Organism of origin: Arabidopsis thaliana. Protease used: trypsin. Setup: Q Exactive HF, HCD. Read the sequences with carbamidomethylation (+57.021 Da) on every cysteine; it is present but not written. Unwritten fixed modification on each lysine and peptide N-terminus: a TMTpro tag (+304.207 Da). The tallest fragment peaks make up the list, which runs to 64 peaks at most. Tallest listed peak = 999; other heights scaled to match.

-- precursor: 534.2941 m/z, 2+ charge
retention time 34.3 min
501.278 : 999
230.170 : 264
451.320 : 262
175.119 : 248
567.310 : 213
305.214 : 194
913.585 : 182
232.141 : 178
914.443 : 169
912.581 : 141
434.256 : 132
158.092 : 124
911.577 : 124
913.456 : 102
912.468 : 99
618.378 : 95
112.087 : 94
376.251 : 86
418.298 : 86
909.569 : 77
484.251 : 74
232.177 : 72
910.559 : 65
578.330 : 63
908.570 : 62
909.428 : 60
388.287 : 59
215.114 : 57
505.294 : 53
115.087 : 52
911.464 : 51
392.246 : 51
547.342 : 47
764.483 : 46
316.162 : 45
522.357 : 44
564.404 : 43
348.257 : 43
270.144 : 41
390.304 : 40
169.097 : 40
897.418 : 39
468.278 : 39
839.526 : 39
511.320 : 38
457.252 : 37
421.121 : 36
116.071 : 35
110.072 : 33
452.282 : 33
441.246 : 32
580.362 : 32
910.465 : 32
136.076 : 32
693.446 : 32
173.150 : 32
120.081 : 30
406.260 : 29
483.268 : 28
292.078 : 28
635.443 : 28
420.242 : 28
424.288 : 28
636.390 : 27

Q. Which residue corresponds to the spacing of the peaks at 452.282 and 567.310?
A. The residue matching the gap of 115.028 is aspartate (D), residue mass 115.027.

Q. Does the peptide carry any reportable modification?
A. No modification to report.

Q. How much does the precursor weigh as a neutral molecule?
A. Take the m/z, subtract 1.00728, multiply what remains by 2, and you get 1066.574 Da.

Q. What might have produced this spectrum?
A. FDPATGR
Match probability: 0.85

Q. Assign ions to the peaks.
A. 175.119 is y1, 232.141 is y2, 501.278 is y5, 452.282 is b1, 567.310 is b2, 158.092 is y1-NH3, 215.114 is y2-NH3, 316.162 is y3-NH3, 483.268 is y5-H2O, 484.251 is y5-NH3, 424.288 is a1, 270.144 is internal PAT, 112.087 is imm R-NH3, 120.081 is imm F, 305.214 is whole tag

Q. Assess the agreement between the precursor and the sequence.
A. theoretical_mz=534.2939; error=+0.4 ppm.

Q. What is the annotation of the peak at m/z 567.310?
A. Identity of m/z 567.310: b2 - the first 2 residues (FD), charge 1+.